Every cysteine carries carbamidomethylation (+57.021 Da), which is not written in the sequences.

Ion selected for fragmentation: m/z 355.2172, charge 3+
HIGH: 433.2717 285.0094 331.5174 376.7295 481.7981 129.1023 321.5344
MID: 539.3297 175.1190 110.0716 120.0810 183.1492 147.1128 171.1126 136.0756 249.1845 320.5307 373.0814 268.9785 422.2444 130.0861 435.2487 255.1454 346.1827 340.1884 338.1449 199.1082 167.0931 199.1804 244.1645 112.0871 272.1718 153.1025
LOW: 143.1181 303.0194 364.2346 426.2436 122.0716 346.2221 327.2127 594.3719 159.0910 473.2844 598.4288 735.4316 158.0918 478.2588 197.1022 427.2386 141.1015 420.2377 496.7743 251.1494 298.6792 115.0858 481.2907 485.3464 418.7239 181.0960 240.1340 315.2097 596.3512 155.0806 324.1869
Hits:
- TPLGRPAVPR (prob. 0.98)
Modifications: none | Calculated mass: 1062.6298 Da | Precursor mass error: -0.0 ppm | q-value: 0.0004 | Source protein: Palmitoyltransferase ZDHHC5 (ZDHHC5, Q9C0B5) | Protein's organism: Homo sapiens | Neutral mass: 1062.630 Da | Stretches of unproven order: G4-R5, P6-V8
Fragment assignments:
433.2717  y8++
376.7295  y7++
481.7981  y9++
321.5344  y9+++
539.3297  y5+
175.1190  y1+
171.1126  a2+
255.1454  y2-NH3+
199.1082  b2+
112.0871  Imm-R-NH3
272.1718  y2+
327.2127  LGR internal
473.2844  y9-NH3++
735.4316  y7-NH3+
158.0918  y1-NH3+
181.0960  b2-H2O+

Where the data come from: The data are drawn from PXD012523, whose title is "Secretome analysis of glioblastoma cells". Sample: Homo sapiens. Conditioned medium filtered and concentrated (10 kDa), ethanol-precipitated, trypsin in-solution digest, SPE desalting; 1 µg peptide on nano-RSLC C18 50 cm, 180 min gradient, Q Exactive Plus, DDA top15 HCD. Sample conditions: strain: LN308 glioblastoma cell line; material: conditioned medium (secretome); medium: serum-free DMEM; extract: ethanol-precipitated proteins, tryptic digest. Enzyme used for proteolysis: trypsin. Fragmentation used: HCD.